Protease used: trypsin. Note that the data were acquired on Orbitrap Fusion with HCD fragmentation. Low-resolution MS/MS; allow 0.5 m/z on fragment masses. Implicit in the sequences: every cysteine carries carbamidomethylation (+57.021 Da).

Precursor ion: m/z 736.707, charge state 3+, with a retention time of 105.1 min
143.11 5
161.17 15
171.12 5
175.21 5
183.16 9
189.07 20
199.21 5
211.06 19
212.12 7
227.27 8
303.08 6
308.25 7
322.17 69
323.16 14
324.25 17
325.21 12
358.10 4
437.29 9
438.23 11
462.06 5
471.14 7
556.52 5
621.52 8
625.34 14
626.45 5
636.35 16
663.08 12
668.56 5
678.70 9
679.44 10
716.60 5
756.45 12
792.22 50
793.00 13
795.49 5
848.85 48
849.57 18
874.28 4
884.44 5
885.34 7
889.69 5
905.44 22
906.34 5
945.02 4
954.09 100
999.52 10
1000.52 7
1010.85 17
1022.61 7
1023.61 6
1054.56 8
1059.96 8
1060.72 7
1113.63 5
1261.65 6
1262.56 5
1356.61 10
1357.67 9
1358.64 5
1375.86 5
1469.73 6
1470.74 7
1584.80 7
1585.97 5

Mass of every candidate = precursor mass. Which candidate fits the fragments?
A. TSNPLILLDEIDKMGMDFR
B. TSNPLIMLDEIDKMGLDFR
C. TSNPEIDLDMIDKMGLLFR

(A)
Ion types: b and y; matched: 19 for A, 12 for B and 7 for C.

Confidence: very high, 99%
Interpreted peaks: [(322.17, "y2"), (792.22, "y13^2"), (848.85, "y14^2"), (905.44, "y15^2"), (189.07, "b2"), (1010.85, "y17^2"), (636.35, "y16^3"), (161.17, "a2"), (625.34, "y5"), (663.08, "b12^2"), (756.45, "y6"), (999.52, "y8"), (1356.61, "y11"), (678.70, "y11^2"), (1357.67, "y11+i"), (437.29, "y3"), (621.52, "y10^2"), (1000.52, "y8+i"), (1470.74, "y12+i"), (1469.73, "y12"), (303.08, "b3"), (884.44, "y7"), (175.21, "y1"), (171.12, "b2-H2O"), (626.45, "b6")]